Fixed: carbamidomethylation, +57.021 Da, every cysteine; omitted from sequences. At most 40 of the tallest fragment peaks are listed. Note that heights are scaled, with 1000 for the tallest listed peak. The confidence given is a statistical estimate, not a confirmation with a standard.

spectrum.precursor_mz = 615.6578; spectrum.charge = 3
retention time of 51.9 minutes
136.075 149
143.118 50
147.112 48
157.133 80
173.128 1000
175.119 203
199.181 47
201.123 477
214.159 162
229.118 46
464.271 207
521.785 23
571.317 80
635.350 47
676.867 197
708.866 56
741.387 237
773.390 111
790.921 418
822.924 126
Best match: TVVEM(+15.99)QVDEIGPSLRR 99%
Theoretical neutral mass: 1843.9462 Da; Precursor mass error: +2.9 ppm; Explained intensity: 86%; Bonds covered: 8 of 15
Ions assigned: a2+ 173.13 | b2+ 201.12 | y14-CH4SO++ 790.92 | y13-CH4SO++ 741.39 | y8++ 464.27 | y1+ 175.12 | y12-CH4SO++ 676.87 | y14++ 822.92 | y13++ 773.39 | y10++ 571.32 | y12++ 708.87 | y11++ 635.35 | internal-VE 229.12 | y9++ 521.79

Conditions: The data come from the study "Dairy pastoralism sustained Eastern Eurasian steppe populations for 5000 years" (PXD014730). Recorded for this sample: organism: Homo sapiens (ancient); material: dental calculus; extract: demineralized, SP3 protein extraction. Digest: trypsin. The instrument in this experiment was Q Exactive.